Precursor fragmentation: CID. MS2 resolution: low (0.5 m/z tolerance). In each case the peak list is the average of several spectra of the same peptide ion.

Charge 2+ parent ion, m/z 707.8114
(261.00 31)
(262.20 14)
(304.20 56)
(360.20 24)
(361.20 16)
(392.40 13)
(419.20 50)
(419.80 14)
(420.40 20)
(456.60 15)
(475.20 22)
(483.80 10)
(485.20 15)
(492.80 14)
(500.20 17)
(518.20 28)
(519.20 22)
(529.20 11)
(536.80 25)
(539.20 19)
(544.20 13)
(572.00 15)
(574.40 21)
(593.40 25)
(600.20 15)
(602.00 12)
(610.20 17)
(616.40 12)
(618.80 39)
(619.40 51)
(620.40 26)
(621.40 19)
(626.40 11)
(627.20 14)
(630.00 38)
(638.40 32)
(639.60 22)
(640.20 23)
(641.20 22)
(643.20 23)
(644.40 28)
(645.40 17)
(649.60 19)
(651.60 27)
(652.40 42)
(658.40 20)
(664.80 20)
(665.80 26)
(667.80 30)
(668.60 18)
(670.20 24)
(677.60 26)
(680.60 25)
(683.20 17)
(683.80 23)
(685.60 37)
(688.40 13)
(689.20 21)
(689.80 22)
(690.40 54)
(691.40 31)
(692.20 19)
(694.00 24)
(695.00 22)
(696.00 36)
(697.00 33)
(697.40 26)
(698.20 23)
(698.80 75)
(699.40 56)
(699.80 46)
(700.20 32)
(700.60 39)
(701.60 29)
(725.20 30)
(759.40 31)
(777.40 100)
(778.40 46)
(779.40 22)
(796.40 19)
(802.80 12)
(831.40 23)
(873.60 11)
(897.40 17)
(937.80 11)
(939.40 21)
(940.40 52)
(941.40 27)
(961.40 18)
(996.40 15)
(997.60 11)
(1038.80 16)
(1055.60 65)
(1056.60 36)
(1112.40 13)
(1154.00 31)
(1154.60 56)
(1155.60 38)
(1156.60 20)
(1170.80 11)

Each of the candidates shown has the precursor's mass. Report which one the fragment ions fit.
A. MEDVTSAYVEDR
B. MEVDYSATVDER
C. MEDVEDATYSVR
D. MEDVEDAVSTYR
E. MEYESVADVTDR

Option B.

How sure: almost certain
Assignments: y_2 304.20 | y_3 419.20 | y_4 518.20 | y_5 619.40 | y_6 690.40 | y_7 777.40 | y_8 940.40 | y_9 1055.60 | y_10 1154.60 | b_2 261.00 | b_3 360.20 | b_4 475.20 | b_5 638.40 | b_7 796.40 | b_8 897.40 | b_9 996.40 | parent-H2O 2+ 698.80 | y_5 M+1 620.40 | y_6 M+1 691.40 | y_7 M+1 778.40 | y_8 M+1 941.40 | b_9 M+1 997.60 | y_9 M+1 1056.60 | y_10 M+1 1155.60